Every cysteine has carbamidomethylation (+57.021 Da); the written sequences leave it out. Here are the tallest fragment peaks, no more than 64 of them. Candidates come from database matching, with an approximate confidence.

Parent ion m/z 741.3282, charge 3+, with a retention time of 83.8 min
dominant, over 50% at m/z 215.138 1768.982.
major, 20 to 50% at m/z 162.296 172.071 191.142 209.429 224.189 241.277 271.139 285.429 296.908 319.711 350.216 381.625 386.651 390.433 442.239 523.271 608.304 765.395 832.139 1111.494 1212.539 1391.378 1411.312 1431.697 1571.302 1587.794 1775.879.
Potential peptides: unidentified
Precursor neutral mass: 2220.963 Da

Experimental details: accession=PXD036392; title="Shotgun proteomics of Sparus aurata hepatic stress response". organism=Sparus aurata. Peptides were generated by digestion with trypsin. Spectrometer: Q Exactive.